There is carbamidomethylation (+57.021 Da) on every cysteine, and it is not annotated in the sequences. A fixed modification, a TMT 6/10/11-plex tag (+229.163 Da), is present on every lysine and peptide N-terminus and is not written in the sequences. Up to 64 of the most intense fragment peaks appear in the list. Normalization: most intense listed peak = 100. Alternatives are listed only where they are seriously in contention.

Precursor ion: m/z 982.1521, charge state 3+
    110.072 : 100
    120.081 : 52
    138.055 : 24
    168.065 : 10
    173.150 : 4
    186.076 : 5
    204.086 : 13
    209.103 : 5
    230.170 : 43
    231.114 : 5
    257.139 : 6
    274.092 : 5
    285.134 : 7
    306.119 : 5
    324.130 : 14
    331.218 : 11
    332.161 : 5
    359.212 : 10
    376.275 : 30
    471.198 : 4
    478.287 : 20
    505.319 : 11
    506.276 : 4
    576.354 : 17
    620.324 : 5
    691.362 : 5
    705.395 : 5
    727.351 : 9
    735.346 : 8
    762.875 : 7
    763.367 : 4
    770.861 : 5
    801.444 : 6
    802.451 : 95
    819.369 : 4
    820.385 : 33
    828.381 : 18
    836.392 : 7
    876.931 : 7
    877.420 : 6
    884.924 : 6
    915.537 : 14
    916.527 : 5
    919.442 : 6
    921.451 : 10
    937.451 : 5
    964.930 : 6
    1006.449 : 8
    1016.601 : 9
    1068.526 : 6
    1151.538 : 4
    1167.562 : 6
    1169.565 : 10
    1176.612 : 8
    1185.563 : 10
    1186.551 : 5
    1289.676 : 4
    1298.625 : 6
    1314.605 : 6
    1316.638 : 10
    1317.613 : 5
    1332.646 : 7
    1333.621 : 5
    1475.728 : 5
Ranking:
* EFNAETFTFH[Oxidation]ADLCTLPEAEK | 65%
Neutral mass: 2943.434 Da
Assigned peaks:
110.072  H immonium
120.081  F immonium
230.170  cleaved tag
331.218  a1
359.212  b1
376.275  y1
478.287  a2
505.319  y2
506.276  b2
576.354  y3
620.324  b3
691.362  b4
705.395  y4
735.346  b10++
770.861  b11++
802.451  y5
819.369  b12-H2O++
828.381  b12++
884.924  b13++
915.537  y6
921.451  b6
964.930  b14++
1006.449  b15-H2O++
1068.526  b7
1169.565  b8
1176.612  y8
1298.625  b9-H2O
1316.638  b9

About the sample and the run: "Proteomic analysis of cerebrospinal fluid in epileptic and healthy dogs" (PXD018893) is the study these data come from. The biological source of the sample is Canis lupus familiaris. Experimental condition: material: cerebrospinal fluid. The proteins were cleaved with trypsin. Run on Q Exactive Plus.